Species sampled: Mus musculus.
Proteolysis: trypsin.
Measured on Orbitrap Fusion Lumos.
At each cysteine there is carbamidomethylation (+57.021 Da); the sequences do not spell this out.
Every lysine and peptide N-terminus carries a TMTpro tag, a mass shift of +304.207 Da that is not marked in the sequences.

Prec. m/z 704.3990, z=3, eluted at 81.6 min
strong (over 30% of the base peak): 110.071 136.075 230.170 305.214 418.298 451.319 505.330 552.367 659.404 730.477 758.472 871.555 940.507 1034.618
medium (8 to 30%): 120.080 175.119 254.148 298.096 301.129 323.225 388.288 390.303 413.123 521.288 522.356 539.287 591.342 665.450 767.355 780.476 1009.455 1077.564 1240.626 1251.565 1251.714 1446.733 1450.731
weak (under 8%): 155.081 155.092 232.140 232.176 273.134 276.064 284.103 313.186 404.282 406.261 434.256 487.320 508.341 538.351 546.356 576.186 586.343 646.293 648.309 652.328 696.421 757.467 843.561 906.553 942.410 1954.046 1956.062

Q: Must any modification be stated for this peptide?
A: Modifications to report: none.

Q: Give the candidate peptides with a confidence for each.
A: LSPGVIYHCDLTK
Confidence: 0.99

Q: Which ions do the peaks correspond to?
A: 758.472 (b5); 451.319 (y1); 110.071 (imm(H)); 659.404 (b4); 505.330 (b2); 871.555 (b6); 418.298 (b1); 940.507 (y5); 136.075 (imm(Y)); 305.214 (whole tag); 552.367 (y2); 1034.618 (b7); 730.477 (a5); 780.476 (y4); 301.129 (int(YH)); 665.450 (y3); 1077.564 (y6); 413.123 (int(HCD)); 390.303 (a1); 1446.733 (b10); 254.148 (int(PGV)); 1240.626 (y7); 298.096 (int(HC)); 539.287 (y6(2+)); 276.064 (int(CD)); 155.081 (int(PG)); 576.186 (int(YHCD)); 273.134 (int(YH-CO)); 843.561 (a6); 586.343 (b8(2+)); 487.320 (b2-H2O)

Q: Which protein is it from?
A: Prolyl endopeptidase (Prep, Q9QUR6), residues 402 to 414.

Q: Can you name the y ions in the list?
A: y1, y2, y3, y4, y5, y6 and y7.

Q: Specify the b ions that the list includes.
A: b1, b2, b4, b5, b6, b7, b8 and b10.

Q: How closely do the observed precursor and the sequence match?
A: The calculated value is m/z 704.3987, and the resulting error is +0.5 ppm.